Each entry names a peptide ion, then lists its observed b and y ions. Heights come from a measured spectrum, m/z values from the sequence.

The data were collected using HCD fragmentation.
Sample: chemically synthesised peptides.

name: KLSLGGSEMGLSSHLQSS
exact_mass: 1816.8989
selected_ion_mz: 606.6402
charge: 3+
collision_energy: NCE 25
masses: [813.419, 193.082, 772.420, 745.348, 960.482, 856.935, 749.390, 106.050, 915.453, 692.848, 480.745, 903.460, 658.315, 537.287, 858.432, 386.714, 571.283, 580.803, 321.140, 429.719, 442.302, 452.234, 523.750, 556.345, 643.377, 1046.494, 1073.566, 242.186, 458.230, 329.218, 373.177, 499.324, 788.867]
heights: [100, 51, 43, 33, 30, 28, 23, 22, 18, 11, 10, 10, 9, 7, 6, 5, 5, 5, 3, 3, 3, 3, 3, 3, 3, 3, 3, 2, 2, 1, 1, 1, 1]
label: ["b16^2", "y2", "b8", "y7", "b10", "b17^2", "b15^2", "y1", "y9", "b14^2", "b10^2", "b9", "y6", "b11^2", "y8", "b8^2", "y5", "b12^2", "y3", "y8^2", "b4", "b9^2", "y10^2", "b6", "b7", "y10", "b11", "b2", "y9^2", "b3", "y7^2", "b5", "y16^2"]

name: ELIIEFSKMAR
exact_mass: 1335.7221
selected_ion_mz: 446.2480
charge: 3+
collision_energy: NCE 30
masses: [491.263, 434.721, 739.392, 868.435, 370.200, 592.324, 243.134, 547.805, 377.197, 505.292, 296.665, 175.119, 246.156, 981.519, 356.218, 253.149]
heights: [100, 56, 54, 51, 43, 40, 34, 27, 21, 13, 8, 7, 7, 7, 5, 2]
label: ["y8^2", "y7^2", "y6", "y7", "y6^2", "y5", "b2", "y9^2", "y3", "y4", "y5^2", "y1", "y2", "y8", "b3", "y4^2"]

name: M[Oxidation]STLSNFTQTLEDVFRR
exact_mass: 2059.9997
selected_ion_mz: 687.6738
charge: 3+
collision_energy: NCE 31
masses: [806.908, 863.450, 913.973, 763.392, 235.075, 957.489, 706.370, 632.836, 577.357, 175.119, 336.122, 582.312, 289.182, 518.283, 692.384, 1163.617, 346.696, 821.426]
heights: [100, 54, 45, 27, 24, 22, 15, 14, 10, 8, 5, 4, 3, 3, 3, 2, 1, 1]
label: ["y13^2", "y14^2", "y15^2", "y12^2", "b2", "y16^2", "y11^2", "y10^2", "y4", "y1", "b3", "y9^2", "y4^2", "y8^2", "y5", "y9", "y5^2", "y6"]

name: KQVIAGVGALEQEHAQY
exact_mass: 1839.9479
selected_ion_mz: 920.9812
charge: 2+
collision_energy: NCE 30
masses: [1145.522, 356.229, 830.444, 518.236, 540.350, 696.440, 730.896, 1372.649, 469.313, 766.415, 1301.612, 904.380, 1017.464, 257.161, 775.337, 824.499, 1323.727, 1244.591, 310.140, 647.278, 1485.733, 182.081]
heights: [100, 92, 88, 62, 62, 62, 62, 58, 56, 55, 54, 33, 27, 26, 25, 25, 25, 22, 21, 18, 17, 15]
label: ["y10", "b3", "b16^2", "y4", "b5", "b7", "b14^2", "y13", "b4", "b15^2", "y12", "y7", "y8", "b2", "y6", "b9", "b13", "y11", "y2", "y5", "y14", "y1"]